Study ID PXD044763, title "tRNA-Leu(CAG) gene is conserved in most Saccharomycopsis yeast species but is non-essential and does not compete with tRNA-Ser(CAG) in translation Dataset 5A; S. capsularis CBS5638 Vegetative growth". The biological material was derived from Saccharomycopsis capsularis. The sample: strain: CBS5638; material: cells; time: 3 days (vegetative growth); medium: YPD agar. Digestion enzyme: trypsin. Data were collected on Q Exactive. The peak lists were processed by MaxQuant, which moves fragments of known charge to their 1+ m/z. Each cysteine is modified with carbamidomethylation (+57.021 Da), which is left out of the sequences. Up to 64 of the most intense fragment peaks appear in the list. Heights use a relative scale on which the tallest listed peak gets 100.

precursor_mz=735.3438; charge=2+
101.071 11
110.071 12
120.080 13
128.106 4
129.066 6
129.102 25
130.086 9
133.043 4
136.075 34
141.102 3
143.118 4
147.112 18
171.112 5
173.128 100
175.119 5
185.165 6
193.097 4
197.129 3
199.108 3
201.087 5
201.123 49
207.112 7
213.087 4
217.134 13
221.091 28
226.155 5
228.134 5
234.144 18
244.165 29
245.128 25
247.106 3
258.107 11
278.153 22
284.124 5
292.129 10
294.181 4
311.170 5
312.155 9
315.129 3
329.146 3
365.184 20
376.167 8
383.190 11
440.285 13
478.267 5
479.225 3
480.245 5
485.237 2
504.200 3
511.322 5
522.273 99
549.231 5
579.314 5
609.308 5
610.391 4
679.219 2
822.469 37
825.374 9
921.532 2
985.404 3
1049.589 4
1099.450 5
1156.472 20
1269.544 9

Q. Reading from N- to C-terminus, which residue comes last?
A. Lysine, K.

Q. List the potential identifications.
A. TVLGGGCAEM[+15.9949]IMSK (prob. 99%)

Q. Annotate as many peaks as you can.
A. 129.10: y1-H2O, 130.09: y1-NH3, 133.04: Imm-C(cam), 147.11: y1, 173.13: a2, 201.12: b2, 228.13: internal-LGG, 234.14: y2, 365.18: y3, 478.27: y4, 825.37: y7, 985.40: y8, 1099.45: y10, 1156.47: y11, 1269.54: y12